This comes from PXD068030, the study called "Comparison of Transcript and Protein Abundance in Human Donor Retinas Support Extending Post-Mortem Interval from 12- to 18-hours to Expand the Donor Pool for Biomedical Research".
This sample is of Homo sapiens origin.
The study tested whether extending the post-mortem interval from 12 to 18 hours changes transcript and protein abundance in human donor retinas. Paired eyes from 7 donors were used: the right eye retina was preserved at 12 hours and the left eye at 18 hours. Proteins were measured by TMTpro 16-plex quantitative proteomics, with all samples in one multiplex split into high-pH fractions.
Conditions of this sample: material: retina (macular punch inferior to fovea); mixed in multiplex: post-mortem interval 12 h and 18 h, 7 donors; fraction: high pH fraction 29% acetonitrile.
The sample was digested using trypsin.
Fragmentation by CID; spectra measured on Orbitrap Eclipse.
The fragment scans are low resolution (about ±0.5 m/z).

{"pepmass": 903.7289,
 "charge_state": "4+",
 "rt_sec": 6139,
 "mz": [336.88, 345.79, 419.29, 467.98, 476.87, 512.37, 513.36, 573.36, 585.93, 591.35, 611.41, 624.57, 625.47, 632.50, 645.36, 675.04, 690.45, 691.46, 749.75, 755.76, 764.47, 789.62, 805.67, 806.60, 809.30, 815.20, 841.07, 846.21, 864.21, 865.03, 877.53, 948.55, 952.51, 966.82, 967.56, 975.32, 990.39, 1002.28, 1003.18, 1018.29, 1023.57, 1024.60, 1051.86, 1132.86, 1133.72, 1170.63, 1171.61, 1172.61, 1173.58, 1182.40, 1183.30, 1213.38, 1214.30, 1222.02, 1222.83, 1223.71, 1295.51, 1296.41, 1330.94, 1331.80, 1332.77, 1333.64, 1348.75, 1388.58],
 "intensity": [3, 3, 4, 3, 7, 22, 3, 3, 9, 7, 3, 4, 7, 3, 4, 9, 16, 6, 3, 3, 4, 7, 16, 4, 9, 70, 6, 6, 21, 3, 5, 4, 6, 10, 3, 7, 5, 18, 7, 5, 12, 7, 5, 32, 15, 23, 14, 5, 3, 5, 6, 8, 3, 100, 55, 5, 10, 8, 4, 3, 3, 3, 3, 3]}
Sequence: [+304.2071]-GAGTVFDAFPDQVAIQLNDTHPALAIPELMR
Probability correct: 0.99
Formula: C156[13C]7H256N40[15N]2O48S | Matched intensity: 66% | Bond coverage: 14 of 30 | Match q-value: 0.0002 | Protein match: Glycogen phosphorylase, liver form (PYGL, P06737) | Residues whose order the peaks leave open: G1-T4, F6-D7, P10-Q12, I15-Q16, N18-D19, H21-I26, P27-E28, L29-R31
Fragment assignments: 419.29 -> y3, 512.37 -> b8²⁺, 573.36 -> b4-H2O, 585.93 -> b9²⁺, 591.35 -> b4, 645.36 -> y5, 675.04 -> y12²⁺, 690.45 -> b5, 691.46 -> b5+i, 805.67 -> b13²⁺, 815.20 -> y22³⁺, 846.21 -> y15²⁺, 864.21 -> y23³⁺, 952.51 -> b7, 966.82 -> y17²⁺, 1002.28 -> y18²⁺, 1018.29 -> b17²⁺, 1023.57 -> b8, 1024.60 -> b8+i, 1051.86 -> y19²⁺, 1132.86 -> b19²⁺, 1170.63 -> b9, 1171.61 -> b9+i, 1183.30 -> b20²⁺, 1222.02 -> y22²⁺, 1295.51 -> y23²⁺, 1348.75 -> y12